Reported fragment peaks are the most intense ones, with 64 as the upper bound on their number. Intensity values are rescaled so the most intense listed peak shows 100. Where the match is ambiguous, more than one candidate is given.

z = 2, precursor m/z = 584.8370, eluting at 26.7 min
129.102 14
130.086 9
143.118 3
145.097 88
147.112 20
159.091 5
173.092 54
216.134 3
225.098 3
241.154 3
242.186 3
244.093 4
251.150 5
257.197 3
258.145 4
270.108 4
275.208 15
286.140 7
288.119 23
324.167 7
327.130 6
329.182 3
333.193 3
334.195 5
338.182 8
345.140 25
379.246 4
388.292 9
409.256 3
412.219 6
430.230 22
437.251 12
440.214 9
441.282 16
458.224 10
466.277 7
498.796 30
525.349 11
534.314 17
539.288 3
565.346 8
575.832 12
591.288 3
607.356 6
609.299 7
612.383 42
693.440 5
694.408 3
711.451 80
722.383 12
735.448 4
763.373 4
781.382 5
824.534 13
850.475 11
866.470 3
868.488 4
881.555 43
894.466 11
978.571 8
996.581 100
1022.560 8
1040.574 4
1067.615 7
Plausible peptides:
- TADGIVSHLKK [very strong, 99%]
Modifications: none; Formula: C51H89N15O16; Theoretical neutral mass: 1167.6612 Da; Precursor mass error: -1.5 ppm; Share of listed intensity explained: 88%; Backbone bonds with an ion: 10 of 10; Protein match: Protein disulfide-isomerase A3 (PDIA3, P30101); Protein's organism: Homo sapiens; Stretches of unproven order: none
Annotated peaks:
| m/z | ion |
|---|---|
| 129.10 | y1-18 |
| 130.09 | y1-17 |
| 145.10 | a2 |
| 147.11 | y1 |
| 173.09 | b2 |
| 225.10 | internal SH |
| 242.19 | internal LK |
| 244.09 | internal ADG |
| 251.15 | internal HL |
| 257.20 | y2-18 |
| 270.11 | b3-18 |
| 275.21 | y2 |
| 286.14 | internal DGI |
| 288.12 | b3 |
| 324.17 | internal VSH |
| 327.13 | b4-18 |
| 338.18 | internal SHL |
| 345.14 | b4 |
| 379.25 | internal HLK |
| 388.29 | y3 |
| 430.23 | a5 |
| 437.25 | internal IVSH |
| 440.21 | b5-18 |
| 441.28 | y8(2+) |
| 458.22 | b5 |
| 466.28 | internal SHLK |
| 498.80 | y9(2+) |
| 525.35 | y4 |
| 534.31 | y10(2+) |
| 575.83 | prec-18(2+) |
| 612.38 | y5 |
| 693.44 | y6-18 |
| 711.45 | y6 |
| 763.37 | b8-18 |
| 781.38 | b8 |
| 824.53 | y7 |
| 866.47 | a9 |
| 881.56 | y8 |
| 894.47 | b9 |
| 978.57 | y9-18 |
| 996.58 | y9 |
| 1022.56 | b10 |
| 1067.62 | y10 |

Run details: The biological material was derived from Homo sapiens. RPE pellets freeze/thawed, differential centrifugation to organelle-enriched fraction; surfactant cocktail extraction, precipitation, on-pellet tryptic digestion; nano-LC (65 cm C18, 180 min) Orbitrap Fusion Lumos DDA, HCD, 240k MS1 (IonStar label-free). Conditions of this sample: material: retinal pigment epithelium, organelle-enriched fraction; clinical group: no AMD (Minnesota Grading System stage 1). Digestion of the proteins employed trypsin. Spectrometer: Orbitrap Fusion Lumos.